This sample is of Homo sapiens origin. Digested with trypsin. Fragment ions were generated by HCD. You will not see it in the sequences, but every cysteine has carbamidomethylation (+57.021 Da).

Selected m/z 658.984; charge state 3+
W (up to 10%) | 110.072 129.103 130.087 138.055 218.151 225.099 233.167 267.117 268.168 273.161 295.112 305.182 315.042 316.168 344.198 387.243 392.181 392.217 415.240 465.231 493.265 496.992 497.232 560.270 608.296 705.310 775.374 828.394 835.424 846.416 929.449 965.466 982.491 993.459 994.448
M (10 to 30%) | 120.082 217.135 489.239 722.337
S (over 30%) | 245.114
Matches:
1. KSHSTFSAM[+15.9949]FINDTSSAK	0.99
Theoretical neutral mass: 1973.9153 Da
Organism: Homo sapiens
What each peak is: 110.072: imm(H); 120.082: imm(F); 129.103: y1-H2O; 130.087: y1-NH3; 218.151: y2; 305.182: y3; 392.217: y4; 493.265: y5; 497.232: b9²⁺; 608.296: y6; 705.310: y7-NH3; 722.337: y7; 775.374: b7; 828.394: b8-H2O; 835.424: y8; 846.416: b8; 929.449: b9-CH4SO; 965.466: y9-NH3; 982.491: y9; 993.459: b9